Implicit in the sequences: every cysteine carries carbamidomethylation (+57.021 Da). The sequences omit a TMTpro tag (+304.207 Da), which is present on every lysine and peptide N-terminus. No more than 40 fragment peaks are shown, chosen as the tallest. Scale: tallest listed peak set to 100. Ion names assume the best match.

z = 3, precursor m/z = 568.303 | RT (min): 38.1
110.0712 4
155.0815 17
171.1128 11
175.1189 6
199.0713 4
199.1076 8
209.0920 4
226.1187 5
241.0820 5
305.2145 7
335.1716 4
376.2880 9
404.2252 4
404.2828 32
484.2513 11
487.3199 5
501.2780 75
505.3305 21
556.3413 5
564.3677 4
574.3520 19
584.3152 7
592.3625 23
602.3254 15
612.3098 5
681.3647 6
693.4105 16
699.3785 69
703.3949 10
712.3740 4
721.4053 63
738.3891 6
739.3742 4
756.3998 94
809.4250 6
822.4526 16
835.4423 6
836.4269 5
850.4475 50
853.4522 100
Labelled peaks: 175.12 (y1) | 404.23 (y3) | 501.28 (y4) | 602.33 (y5) | 699.38 (y6) | 756.40 (y7) | 853.45 (y8) | 404.28 (b1) | 505.33 (b2) | 592.36 (b3) | 721.41 (b4) | 850.45 (b5) | 484.25 (y4-NH3) | 584.32 (y5-H2O) | 681.36 (y6-H2O) | 738.39 (y7-H2O) | 739.37 (y7-NH3) | 835.44 (y8-H2O) | 836.43 (y8-NH3) | 487.32 (b2-H2O) | 574.35 (b3-H2O) | 703.39 (b4-H2O) | 376.29 (a1) | 564.37 (a3) | 693.41 (a4) | 822.45 (a5) | 155.08 (PG internal) | 171.11 (PT-CO internal) | 199.11 (PT internal) | 226.12 (PQ internal) | 305.21 (whole tag)
Top candidate: VTSEEPGPTPQTR
Confidence: 99%
Formula: C66[13C]7H120N18[15N]2O26
Calculated monoisotopic mass: 1701.8858 Da

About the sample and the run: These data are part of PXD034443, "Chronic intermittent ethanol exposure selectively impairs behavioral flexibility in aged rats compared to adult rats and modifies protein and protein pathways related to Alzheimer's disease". Organism of origin: Rattus norvegicus. Sample conditions: material: hippocampus; time: young adult (8 weeks old at start); tmt mix: ethanol gavage and water gavage rats; fraction: 12. Digested with trypsin. MS instrument: Q Exactive HF.